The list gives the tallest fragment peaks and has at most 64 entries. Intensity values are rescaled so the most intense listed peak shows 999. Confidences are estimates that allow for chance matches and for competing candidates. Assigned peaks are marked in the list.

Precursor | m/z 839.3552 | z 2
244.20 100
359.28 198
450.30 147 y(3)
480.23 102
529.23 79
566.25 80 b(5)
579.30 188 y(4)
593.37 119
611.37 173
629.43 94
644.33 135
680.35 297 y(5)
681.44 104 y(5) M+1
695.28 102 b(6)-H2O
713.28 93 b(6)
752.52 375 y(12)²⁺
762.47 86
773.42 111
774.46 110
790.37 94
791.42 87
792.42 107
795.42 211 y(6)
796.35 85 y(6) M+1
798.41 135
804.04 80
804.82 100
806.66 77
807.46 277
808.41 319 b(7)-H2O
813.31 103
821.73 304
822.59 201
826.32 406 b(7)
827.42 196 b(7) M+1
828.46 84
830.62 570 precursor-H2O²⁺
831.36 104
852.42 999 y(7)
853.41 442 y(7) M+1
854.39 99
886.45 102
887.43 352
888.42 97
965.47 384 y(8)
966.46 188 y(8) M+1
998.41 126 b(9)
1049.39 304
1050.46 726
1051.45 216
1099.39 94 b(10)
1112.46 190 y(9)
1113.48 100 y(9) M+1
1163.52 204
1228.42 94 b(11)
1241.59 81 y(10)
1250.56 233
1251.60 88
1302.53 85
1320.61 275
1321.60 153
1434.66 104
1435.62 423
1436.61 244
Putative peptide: SSFDEM(+15.99)IGDTEFQR (0.99)
Elemental formula: C70H104N18O28S; Backbone bonds with an ion: 9 of 13; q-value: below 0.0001

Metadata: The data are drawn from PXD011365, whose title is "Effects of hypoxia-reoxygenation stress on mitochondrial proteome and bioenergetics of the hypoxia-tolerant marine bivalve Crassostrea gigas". This sample is of Magallana gigas origin. Recorded for this sample: material: gill mitochondria; extract: phosphoprotein-enriched mitochondrial proteins. Digested with trypsin. Low-resolution MS/MS; allow 0.5 m/z on fragment masses.